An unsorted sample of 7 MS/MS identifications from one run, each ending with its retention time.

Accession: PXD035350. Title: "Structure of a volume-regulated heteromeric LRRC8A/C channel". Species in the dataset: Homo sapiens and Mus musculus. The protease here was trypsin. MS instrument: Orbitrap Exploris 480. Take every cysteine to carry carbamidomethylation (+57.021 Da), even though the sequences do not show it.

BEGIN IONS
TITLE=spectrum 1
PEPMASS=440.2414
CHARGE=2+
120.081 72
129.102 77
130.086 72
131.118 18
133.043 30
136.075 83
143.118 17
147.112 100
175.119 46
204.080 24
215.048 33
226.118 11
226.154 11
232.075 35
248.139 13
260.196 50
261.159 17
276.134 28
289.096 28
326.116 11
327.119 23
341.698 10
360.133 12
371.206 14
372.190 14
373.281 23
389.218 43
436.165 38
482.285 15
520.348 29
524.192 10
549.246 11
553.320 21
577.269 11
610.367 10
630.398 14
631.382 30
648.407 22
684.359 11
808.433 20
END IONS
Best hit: ACQFLIK
Match confidence: very high
Annotation: y1 (147.112); y1-H2O (129.102); Imm-F (120.081); y1-NH3 (130.086); y2 (260.196); int(QFL) (389.218); int(CQF) (436.165); b2 (232.075); y5-NH3 (631.382); Imm-C(cam) (133.043); y4 (520.348); int(CQ) (289.096); int(QF) (276.134); a2 (204.080); y3 (373.281); y5 (648.407); y6 (808.433); int(FL) (261.159); int(QF-CO) (248.139); b3 (360.133); int(CQFL) (549.246)
tR = 61.2 min

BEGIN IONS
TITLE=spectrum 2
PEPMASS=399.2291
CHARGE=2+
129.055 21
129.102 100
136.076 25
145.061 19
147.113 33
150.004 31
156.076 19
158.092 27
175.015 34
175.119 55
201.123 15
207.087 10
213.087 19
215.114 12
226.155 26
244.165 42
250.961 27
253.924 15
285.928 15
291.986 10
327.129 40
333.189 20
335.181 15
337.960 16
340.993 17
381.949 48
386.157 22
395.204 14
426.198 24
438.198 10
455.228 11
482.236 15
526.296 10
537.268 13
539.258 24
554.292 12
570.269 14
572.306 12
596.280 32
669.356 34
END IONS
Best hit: KPDNVPK
Match confidence: very high
Annotation: y1-H2O (129.102); y2 (244.165); int(PDN) (327.129); y6 (669.356); y1 (147.113); b2 (226.155); int(PDNV) (426.198); y6(2+) (335.181); b5-NH3 (537.268); y5 (572.306); b5 (554.292); b4 (455.228); b4-NH3 (438.198); a5 (526.296)
tR = 18.7 min

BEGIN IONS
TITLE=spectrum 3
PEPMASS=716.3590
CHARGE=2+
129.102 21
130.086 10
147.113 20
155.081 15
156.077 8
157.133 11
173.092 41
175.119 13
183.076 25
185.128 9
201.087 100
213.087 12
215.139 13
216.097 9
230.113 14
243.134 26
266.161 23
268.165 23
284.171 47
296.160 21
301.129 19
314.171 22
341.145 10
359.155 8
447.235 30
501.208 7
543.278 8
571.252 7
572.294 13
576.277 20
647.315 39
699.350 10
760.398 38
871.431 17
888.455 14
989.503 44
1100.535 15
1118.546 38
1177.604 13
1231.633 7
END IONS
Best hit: EAIETQLAEYHK
Match confidence: very high
Annotation: b2 (201.087); y2 (284.171); y8 (989.503); a2 (173.092); y5 (647.315); y6 (760.398); y9 (1118.546); y3 (447.235); int(IE) (243.134); b2-H2O (183.076); y2-H2O (266.161); b3 (314.171); y1-H2O (129.102); b3-H2O (296.160); y4 (576.277); y1 (147.113); int(YH) (301.129); y7-NH3 (871.431); y9-H2O (1100.535); int(TQ) (230.113); y7 (888.455); int(IE-CO) (215.139); int(AI-CO) (157.133); y1-NH3 (130.086); int(ETQ-H2O) (341.145); int(AI) (185.128); int(ETQ) (359.155); y10 (1231.633); int(AEYH) (501.208)
tR = 55.7 min

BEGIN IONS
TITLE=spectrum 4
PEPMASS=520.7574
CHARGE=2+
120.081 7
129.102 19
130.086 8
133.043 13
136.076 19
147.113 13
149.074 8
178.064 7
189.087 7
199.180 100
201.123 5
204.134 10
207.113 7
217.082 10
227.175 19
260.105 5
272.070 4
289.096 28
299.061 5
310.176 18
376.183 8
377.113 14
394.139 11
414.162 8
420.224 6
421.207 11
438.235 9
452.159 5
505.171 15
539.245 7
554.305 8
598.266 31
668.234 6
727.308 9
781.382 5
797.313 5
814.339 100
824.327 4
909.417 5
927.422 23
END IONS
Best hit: LLSECQYK
Match confidence: very high
Annotation: a2 (199.180); y6 (814.339); y4 (598.266); int(CQ) (289.096); y7 (927.422); y1-H2O (129.102); b2 (227.175); Imm-Y (136.076); y2 (310.176); int(SECQ) (505.171); int(SEC) (377.113); y1 (147.113); Imm-C(cam) (133.043); y3-NH3 (421.207); int(SE) (217.082); y5 (727.308); y3 (438.235); y1-NH3 (130.086); int(SE-CO) (189.087); y3-H2O (420.224); y6-NH3 (797.313); int(LS) (201.123); y7-H2O (909.417); int(CQY) (452.159)
tR = 39.9 min

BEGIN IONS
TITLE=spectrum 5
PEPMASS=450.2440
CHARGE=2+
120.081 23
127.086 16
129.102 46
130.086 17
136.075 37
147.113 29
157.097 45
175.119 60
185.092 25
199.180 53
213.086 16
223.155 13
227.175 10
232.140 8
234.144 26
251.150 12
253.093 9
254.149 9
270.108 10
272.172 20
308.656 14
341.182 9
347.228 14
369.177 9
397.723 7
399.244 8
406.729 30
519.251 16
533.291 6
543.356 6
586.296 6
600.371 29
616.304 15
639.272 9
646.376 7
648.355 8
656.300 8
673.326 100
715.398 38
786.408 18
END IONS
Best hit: SPDGPVLSK
Match confidence: very high
Annotation: y1-H2O (129.102); a2 (157.097); y7 (715.398); y8(2+) (406.729); y1 (147.113); y6 (600.371); y2 (234.144); b2 (185.092); y1-NH3 (130.086); y3 (347.228); int(PDG) (270.108); int(DGPV) (369.177); int(GPV) (254.149); y8-H2O(2+) (397.723)
Another precursor seems to contribute: LLGPSQER [z=2] - y1 (175.119); b2 (227.175); y4 (519.251); y5 (616.304); y6 (673.326); y7 (786.408)
tR = 34.9 min

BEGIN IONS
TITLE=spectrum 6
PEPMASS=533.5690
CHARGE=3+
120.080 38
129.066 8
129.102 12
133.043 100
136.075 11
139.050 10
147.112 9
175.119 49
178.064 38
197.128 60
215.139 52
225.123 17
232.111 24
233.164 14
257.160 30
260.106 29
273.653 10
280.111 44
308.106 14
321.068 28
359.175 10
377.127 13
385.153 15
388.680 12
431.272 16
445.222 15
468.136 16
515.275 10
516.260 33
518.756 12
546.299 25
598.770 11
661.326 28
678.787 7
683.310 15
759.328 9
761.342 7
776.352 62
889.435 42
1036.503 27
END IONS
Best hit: ELCCFLDDDRQK
Match confidence: very high
Annotation: Imm-C(cam) (133.043); y6 (776.352); a2 (215.139); int(CF-CO) (280.111); y7 (889.435); Imm-F (120.080); y2-H2O (257.160); y5 (661.326); int(CC) (321.068); y8 (1036.503); y4 (546.299); b2-H2O (225.123); y3 (431.272); int(CCF) (468.136); y7(2+) (445.222); b3-H2O (385.153); int(CF) (308.106); y1-H2O (129.102); y6(2+) (388.680); y8(2+) (518.756); y9(2+) (598.770); y4(2+) (273.653); y1 (147.112); y6-NH3 (759.328); y10(2+) (678.787)
tR = 62.3 min

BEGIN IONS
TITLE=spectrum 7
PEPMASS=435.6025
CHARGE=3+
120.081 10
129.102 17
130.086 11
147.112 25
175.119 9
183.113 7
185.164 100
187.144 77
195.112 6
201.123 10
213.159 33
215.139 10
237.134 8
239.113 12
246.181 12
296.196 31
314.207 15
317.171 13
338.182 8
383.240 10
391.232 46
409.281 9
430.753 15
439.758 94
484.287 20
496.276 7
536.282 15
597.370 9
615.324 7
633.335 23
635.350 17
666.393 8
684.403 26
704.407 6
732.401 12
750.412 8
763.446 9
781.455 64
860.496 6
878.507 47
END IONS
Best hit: IVTIPPSITHVK
Match confidence: very high
Annotation: a2 (185.164); y8(2+) (439.758); int(TI-CO) (187.144); y7 (781.455); y8 (878.507); y7(2+) (391.232); b2 (213.159); b3-H2O (296.196); y6 (684.403); y1 (147.112); int(PPSITH) (633.335); y4 (484.287); int(PSITHV) (635.350); y1-H2O (129.102); b3 (314.207); y8-H2O(2+) (430.753); int(PSITH) (536.282); int(TH) (239.113); y2 (246.181); y1-NH3 (130.086); int(VT) (201.123); int(TI) (215.139); y3 (383.240); y5 (597.370); b4-H2O (409.281); y7-H2O (763.446); int(THV) (338.182); y6-H2O (666.393); int(HV) (237.134); int(VT-H2O) (183.113); int(PPSIT) (496.276); int(PP) (195.112); y8-H2O (860.496)
tR = 70.6 min